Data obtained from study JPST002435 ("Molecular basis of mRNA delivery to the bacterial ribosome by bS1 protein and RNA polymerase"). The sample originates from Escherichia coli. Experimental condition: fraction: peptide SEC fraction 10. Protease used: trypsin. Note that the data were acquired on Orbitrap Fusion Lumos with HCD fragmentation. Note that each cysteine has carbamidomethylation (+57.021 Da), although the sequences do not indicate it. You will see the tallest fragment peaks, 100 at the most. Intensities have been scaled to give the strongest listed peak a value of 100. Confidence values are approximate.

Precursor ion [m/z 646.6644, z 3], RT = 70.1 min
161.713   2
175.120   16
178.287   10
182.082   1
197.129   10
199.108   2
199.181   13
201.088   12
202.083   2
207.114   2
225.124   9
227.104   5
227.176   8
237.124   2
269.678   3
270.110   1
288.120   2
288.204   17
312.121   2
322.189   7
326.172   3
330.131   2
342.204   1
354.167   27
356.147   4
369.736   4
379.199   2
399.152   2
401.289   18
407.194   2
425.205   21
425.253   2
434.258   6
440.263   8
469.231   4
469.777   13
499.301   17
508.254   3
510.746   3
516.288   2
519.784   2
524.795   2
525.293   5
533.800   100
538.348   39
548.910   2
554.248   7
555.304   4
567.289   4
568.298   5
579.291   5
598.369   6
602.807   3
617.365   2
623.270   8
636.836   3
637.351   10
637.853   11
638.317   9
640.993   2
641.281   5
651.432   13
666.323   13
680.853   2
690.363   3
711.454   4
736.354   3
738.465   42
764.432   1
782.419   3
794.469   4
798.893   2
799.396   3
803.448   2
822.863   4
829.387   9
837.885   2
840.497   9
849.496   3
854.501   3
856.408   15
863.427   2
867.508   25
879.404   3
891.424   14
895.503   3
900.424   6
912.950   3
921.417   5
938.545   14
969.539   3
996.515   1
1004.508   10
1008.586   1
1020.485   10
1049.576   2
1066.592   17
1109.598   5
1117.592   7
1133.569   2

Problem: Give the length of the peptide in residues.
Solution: 17 residues.

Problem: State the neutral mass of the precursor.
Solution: 1936.971 Da, from (m/z − 1.00728) × 3.

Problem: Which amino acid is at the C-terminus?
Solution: R = arginine.

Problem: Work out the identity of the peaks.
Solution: y1+ +R 175.120, y2+ +F 322.189, y4+ +AD 508.254, y5+ +A 579.291, y6+ +S 666.323, y7+ +Y 829.387, y8+ +A 900.424, y14++ 798.893, y15++ +D 856.408, y16++ +L 912.950, b2+ +LL 227.176, b3+ +D 342.204, b9++ 519.784, b10+ +A 1109.598, b10++ 555.304, b11++ +Y 636.836, a2+ 199.181, parent-NH3+++ 640.993, y14++ iso1 799.396

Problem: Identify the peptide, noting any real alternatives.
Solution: LLDIRDPSQAYSAADFR
Reliability: 99%

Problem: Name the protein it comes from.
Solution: tRNA dimethylallyltransferase (miaA, Q8XDN3), residues 69 to 85.